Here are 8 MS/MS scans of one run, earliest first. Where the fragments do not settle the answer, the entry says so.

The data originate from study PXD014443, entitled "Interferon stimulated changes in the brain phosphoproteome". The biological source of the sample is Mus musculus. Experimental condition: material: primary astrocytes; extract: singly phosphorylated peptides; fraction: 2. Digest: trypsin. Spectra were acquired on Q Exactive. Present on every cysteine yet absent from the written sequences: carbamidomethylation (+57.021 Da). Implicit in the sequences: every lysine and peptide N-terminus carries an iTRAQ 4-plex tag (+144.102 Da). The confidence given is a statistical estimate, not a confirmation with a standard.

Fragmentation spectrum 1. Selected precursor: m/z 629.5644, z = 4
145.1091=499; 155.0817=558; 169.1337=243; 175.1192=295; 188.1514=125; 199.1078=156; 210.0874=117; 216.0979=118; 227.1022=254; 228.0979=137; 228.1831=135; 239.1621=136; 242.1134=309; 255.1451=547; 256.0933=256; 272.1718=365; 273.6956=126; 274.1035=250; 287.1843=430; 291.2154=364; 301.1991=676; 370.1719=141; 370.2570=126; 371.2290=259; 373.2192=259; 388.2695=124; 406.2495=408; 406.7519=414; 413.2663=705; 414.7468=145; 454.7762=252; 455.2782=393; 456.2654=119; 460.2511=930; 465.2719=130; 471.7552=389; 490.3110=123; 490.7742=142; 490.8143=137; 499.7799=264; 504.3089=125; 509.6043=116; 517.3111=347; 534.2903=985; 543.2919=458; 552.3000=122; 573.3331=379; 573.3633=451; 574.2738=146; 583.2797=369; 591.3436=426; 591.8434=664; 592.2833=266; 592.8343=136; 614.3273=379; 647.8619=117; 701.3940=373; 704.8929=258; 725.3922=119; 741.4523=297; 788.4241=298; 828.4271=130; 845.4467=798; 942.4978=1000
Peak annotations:
145.11 → intact tag
175.12 → y1
242.11 → int. PGS
255.15 → y2-NH3
272.17 → y2
287.18 → b3-H3PO4++
370.17 → int. NGTP
371.23 → b5-H3PO4++
373.22 → y3
414.75 → b6-H3PO4++
460.25 → y4
465.27 → b7-H3PO4++
471.76 → y9++
552.30 → b9-H3PO4++
573.33 → y5
573.36 → b3-H3PO4
592.28 → b9-H2O++
701.39 → y6
741.45 → b5-H3PO4
788.42 → y7
828.43 → y8-NH3
845.45 → y8
942.50 → y9
Putative peptide: SKS(ph)PASTSSVNGTPGSQLSTPR as its M+1 isotope - 0.55 or S(ph)KSPASTSSVN(deam)GTPGSQLSTPR - 0.25 or S(ph)KSPASTSSVNGTPGSQLSTPR as its M+1 isotope - 0.15

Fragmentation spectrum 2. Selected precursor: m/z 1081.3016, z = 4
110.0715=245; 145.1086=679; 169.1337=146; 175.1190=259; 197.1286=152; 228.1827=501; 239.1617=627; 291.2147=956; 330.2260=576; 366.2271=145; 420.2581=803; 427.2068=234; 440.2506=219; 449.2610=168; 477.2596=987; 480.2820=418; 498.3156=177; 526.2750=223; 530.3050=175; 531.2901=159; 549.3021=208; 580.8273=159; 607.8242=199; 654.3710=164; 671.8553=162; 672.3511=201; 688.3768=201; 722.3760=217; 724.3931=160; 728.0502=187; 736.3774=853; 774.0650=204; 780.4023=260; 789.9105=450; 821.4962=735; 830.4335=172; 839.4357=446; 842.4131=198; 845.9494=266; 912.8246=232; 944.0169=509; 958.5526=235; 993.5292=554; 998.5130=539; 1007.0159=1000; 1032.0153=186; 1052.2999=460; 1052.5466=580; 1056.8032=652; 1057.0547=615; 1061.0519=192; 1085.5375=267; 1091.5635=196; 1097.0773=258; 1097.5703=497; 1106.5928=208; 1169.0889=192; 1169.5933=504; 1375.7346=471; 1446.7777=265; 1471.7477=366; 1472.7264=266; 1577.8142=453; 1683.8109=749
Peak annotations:
110.07 → imm(H)
145.11 → intact tag
169.13 → int. PV-CO
197.13 → int. PV
291.21 → y1
330.23 → int. GK
420.26 → y2
449.26 → a3
477.26 → b3
498.32 → int. GKPA
530.31 → y6++
531.29 → y3-H2O
549.30 → y3
580.83 → y7++
607.82 → b10++
671.86 → b11++
672.35 → b11++ isotope
688.38 → y9++
736.38 → b12++
780.40 → y11-H2O++
821.50 → y4
842.41 → b14++
845.95 → y12++
944.02 → y14++
958.55 → y5
998.51 → b8-NH3
1007.02 → b16++
1169.09 → b20-H3PO4++
1169.59 → b20-H3PO4++ isotope
1375.73 → y9
1446.78 → y10
1471.75 → b12
1577.81 → y11
1683.81 → b14
Putative peptide: GFQPSRPTAQQEPDGKPASS(ph)PVIMASQTTHKEEK as its M+1 isotope - 0.95 or GFQPSRPTAQQEPDGKPAS(ph)SPVIMASQTTHKEEK as its M+1 isotope - 0.05
Localization is not certain.

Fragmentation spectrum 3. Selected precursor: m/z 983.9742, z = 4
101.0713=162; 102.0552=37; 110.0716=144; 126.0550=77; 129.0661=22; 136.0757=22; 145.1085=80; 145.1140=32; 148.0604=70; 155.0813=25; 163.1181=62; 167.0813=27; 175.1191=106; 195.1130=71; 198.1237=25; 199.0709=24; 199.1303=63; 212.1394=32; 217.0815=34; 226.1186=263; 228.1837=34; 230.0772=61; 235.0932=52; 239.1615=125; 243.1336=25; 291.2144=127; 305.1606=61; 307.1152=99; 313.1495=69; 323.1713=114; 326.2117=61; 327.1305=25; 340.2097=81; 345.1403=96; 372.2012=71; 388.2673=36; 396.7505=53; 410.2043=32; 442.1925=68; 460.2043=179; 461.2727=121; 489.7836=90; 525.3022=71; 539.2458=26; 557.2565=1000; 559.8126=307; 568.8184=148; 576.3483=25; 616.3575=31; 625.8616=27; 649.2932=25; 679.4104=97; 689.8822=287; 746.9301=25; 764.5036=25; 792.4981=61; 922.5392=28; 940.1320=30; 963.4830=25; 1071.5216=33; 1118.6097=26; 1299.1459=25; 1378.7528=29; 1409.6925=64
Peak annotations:
101.07 → imm(Q)
102.06 → imm(E)
110.07 → imm(H)
129.07 → int. GA
145.11 → intact tag
148.06 → y1
195.11 → int. PP
198.12 → int. QP-CO
217.08 → y2-H2O
226.12 → int. QP
230.08 → int. ND
235.09 → y2
243.13 → int. IE
313.15 → int. PQS
323.17 → int. QPP
340.21 → b4++
345.14 → y3-H2O
396.75 → b5++
410.20 → int. PPQS
442.19 → y4-H2O
460.20 → y4
461.27 → b6++
489.78 → b7++
525.30 → b8++
539.25 → y5-H2O
557.26 → y5
559.81 → b9-H2O++
568.82 → b9++
616.36 → b10-H2O++
679.41 → b4
689.88 → b11++
764.50 → a5
792.50 → b5
1118.61 → b9-H2O
1299.15 → b21-NH3++
1378.75 → b11
Putative peptide: RQLHIEGASLELSDDDTESKTSDVNDTQPPQSE as its M+3 isotope - 0.65 or RQLHIEGASLELSDDDTESKTSDVN(deam)DTQPPQSE as its M+2 isotope - 0.20
Deamidation and a 13C precursor both add about 1 Da.

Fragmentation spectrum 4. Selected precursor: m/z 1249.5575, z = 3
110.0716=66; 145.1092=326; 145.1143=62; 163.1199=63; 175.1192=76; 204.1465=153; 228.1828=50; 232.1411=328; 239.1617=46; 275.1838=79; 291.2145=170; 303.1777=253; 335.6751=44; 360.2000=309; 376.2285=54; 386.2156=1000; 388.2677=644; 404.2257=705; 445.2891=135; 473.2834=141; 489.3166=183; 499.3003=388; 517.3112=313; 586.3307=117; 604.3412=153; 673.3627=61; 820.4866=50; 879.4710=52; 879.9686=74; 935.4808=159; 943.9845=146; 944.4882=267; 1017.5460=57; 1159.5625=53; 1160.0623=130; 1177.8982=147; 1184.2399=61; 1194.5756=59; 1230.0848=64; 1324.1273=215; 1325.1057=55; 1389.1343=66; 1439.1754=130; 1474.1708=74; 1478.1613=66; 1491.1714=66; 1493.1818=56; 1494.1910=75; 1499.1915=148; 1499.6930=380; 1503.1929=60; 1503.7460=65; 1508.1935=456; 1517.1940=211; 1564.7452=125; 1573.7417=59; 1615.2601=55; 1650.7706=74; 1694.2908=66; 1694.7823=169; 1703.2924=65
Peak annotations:
145.11 → intact tag
204.15 → a1
232.14 → b1
275.18 → a2
291.21 → y1
303.18 → b2
376.23 → a3
386.22 → b3-H2O
388.27 → y2
404.23 → b3
489.32 → a4
499.30 → b4-H2O
517.31 → b4
586.33 → b5-H2O
604.34 → b5
673.36 → b6-H3PO4
879.47 → y14++
879.97 → y14++ isotope
935.48 → y15-NH3++
943.98 → y15++
944.49 → y15++ isotope
1017.55 → y7
1159.56 → y19++
1160.06 → y19++ isotope
Putative peptide: SATLSS(ph)TESTAS(ph)GMQDEVRAVGEEQRSEEPK as its M+2 isotope - 0.20 or SATLSS(ph)T(ph)ESTASGMQDEVRAVGEEQRSEEPK as its M+2 isotope - 0.15 or SATLSS(ph)TES(ph)TASGMQDEVRAVGEEQRSEEPK as its M+2 isotope - 0.15 or SATLSST(ph)ESTAS(ph)GMQDEVRAVGEEQRSEEPK as its M+2 isotope - 0.10
Localization is not certain.

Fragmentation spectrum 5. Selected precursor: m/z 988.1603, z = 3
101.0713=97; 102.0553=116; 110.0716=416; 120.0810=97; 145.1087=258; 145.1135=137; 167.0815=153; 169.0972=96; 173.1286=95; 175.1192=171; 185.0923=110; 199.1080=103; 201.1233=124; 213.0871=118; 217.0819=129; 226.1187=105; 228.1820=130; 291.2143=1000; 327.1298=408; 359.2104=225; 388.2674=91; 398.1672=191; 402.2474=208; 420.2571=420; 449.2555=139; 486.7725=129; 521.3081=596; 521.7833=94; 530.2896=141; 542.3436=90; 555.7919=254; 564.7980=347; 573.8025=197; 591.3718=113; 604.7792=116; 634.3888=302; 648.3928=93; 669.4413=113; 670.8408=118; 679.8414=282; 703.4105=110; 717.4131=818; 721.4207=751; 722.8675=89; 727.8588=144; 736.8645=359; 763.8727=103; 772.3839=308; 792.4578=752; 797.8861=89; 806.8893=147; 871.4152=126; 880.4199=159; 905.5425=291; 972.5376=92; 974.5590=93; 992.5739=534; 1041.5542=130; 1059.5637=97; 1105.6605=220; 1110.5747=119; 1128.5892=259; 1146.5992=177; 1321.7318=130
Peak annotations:
102.06 → imm(E)
145.11 → intact tag
167.08 → int. SP-H2O
173.13 → int. LS-CO
185.09 → int. SP
199.11 → int. PT
201.12 → int. LS
217.08 → int. SE
291.21 → y1
359.21 → b5-H3PO4++
402.25 → y2-H2O
420.26 → y2
486.77 → b8-H3PO4++
521.31 → y3
530.29 → b9-H3PO4++
573.80 → b10-H3PO4++
591.37 → b3
634.39 → y4
648.39 → b4
703.41 → y5-H2O
717.41 → b5-H3PO4
721.42 → y5
792.46 → y6
905.54 → y7
972.54 → b8-H3PO4
974.56 → y8-H2O
992.57 → y8
1059.56 → b9-H3PO4
1105.66 → y9
1146.60 → b10-H3PO4
1321.73 → y11
Putative peptide: SSKGS(ph)PTGSSPNNASELSLASLTEK as its M+1 isotope - 0.98

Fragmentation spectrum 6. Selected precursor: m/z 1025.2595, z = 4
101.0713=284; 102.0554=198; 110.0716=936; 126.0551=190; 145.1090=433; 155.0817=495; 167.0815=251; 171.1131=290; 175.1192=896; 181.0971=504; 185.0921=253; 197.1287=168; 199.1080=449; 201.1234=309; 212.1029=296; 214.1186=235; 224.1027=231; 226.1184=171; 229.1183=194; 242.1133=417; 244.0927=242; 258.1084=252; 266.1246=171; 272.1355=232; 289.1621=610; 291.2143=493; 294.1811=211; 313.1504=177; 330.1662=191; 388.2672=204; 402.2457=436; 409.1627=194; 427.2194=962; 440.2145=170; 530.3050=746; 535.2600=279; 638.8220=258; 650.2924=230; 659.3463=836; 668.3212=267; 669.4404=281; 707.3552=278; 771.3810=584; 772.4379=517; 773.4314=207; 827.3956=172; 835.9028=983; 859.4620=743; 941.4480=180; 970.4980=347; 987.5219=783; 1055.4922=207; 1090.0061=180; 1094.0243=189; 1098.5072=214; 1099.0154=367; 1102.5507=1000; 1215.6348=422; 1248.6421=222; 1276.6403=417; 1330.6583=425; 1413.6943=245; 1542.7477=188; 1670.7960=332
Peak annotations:
101.07 → imm(Q)
102.06 → imm(E)
110.07 → imm(H)
145.11 → intact tag
155.08 → int. PG
167.08 → int. SP-H2O
171.11 → int. PT-CO
175.12 → y1
181.10 → int. PT-H2O
185.09 → int. SP
199.11 → int. PT
201.12 → int. VT
212.10 → int. PN
224.10 → int. SPG-H2O
229.12 → int. LD
242.11 → int. SPG
244.09 → int. QD
258.11 → int. QE
266.12 → int. HQ
272.14 → y2-NH3
289.16 → y2
313.15 → int. PNT
330.17 → int. TLD
402.25 → y3
427.22 → int. PTLD
440.21 → int. PGSPT
530.31 → y4
535.26 → b3
638.82 → b10++
650.29 → b4
659.35 → y5
707.36 → b11++
771.38 → b12++
772.44 → y6
827.40 → b13-NH3++
835.90 → b13++
859.46 → y7
941.45 → b15++
970.50 → y8-NH3
987.52 → y8
1055.49 → b18-NH3++
1098.51 → b19-H2O++
1099.02 → b19-NH3++
1102.55 → y9
1215.63 → y10
1248.64 → a10
1276.64 → b10
1330.66 → y11
1413.69 → b11
1670.80 → b13
Putative peptide: FQDDRVTNGVHQEPNTGSSPGSPTLDIDQSIEQLNR as its M+2 isotope - 0.95

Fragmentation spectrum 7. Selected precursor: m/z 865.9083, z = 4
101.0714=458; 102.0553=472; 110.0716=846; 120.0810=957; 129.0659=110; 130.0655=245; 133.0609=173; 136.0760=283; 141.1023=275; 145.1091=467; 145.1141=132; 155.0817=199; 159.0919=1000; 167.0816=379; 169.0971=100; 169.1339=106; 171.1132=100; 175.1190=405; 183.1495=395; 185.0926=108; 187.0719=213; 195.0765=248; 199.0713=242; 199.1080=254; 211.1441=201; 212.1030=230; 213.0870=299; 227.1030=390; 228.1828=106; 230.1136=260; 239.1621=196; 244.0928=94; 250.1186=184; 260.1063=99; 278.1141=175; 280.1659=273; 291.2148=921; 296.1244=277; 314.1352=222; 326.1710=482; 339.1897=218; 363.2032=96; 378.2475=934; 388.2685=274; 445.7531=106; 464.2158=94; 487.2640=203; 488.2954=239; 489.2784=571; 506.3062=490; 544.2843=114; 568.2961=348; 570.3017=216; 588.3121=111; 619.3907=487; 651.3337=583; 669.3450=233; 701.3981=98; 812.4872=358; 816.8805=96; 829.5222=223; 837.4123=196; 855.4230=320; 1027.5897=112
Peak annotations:
101.07 → imm(Q)
102.06 → imm(E)
110.07 → imm(H)
145.11 → intact tag
159.09 → imm(W)
183.15 → int. PL-CO
185.09 → int. PD-CO
199.11 → int. PE-CO
211.14 → int. PL
212.10 → int. TQ-H2O
213.09 → int. PD
227.10 → int. PE
230.11 → int. TQ
260.11 → int. MQ
291.21 → y1
296.12 → int. PDT-H2O
314.14 → int. PDT
326.17 → b5-H2O++
339.19 → b2
378.25 → y2
488.30 → y3-H2O
489.28 → y3-NH3
506.31 → y3
568.30 → b4
619.39 → y4
651.33 → b5-H2O
669.35 → b5
829.52 → y6
837.41 → b6-H2O
855.42 → b6
1027.59 → y8-H3PO4
Putative peptide: GHTQTWPDTSS(ph)PEVMQTQVES(ph)PLLQSK as its M+1 isotope - 0.30 or GHTQTWPDTS(ph)S(ph)PEVMQTQVESPLLQSK as its M+1 isotope - 0.20 or GHTQTWPDT(ph)SS(ph)PEVMQTQVESPLLQSK as its M+1 isotope - 0.15 or GHTQTWPDTS(ph)SPEVMQTQVES(ph)PLLQSK as its M+1 isotope - 0.05
Localization is not certain.

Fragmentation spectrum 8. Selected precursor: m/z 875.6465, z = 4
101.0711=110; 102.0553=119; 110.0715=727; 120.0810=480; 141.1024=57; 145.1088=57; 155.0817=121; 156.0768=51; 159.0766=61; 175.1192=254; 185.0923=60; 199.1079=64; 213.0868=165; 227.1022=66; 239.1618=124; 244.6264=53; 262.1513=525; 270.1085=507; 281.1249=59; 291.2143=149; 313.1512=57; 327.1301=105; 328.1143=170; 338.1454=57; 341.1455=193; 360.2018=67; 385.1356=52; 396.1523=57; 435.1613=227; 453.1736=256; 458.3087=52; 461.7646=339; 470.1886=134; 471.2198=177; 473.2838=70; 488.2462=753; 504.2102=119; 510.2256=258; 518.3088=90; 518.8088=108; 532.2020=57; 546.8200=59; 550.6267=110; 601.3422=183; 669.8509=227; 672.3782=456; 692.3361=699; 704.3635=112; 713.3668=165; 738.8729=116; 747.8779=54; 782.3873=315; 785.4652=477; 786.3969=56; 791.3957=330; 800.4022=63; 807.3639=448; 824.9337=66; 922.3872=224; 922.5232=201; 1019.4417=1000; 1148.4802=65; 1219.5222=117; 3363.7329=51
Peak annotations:
101.07 → imm(Q)
102.06 → imm(E)
110.07 → imm(H)
120.08 → imm(F)
145.11 → intact tag
175.12 → y1
185.09 → int. PD-CO
199.11 → int. EP-CO
213.09 → int. PD
227.10 → int. EP
244.63 → y4++
262.15 → y2
328.11 → int. PDD
360.20 → b2
385.14 → int. PDDG
461.76 → b7++
471.22 → y4-NH3
473.28 → b3
488.25 → y4
510.23 → y9++
518.31 → b8++
518.81 → b8++ isotope
532.20 → int. PDDGF
546.82 → b9++
601.34 → b4
669.85 → b11++
672.38 → b5
692.34 → y6
704.36 → b12-H3PO4++
747.88 → b13-H3PO4++
785.47 → b6
791.40 → b14-H3PO4++
807.36 → y7
922.39 → y8
922.52 → b7
1019.44 → y9
1148.48 → y10
1219.52 → y11
Putative peptide: SQLQALHIGMDS(ph)SSIGSGP(ox)GDAEPDDGFPESR as its M+2 isotope - 0.90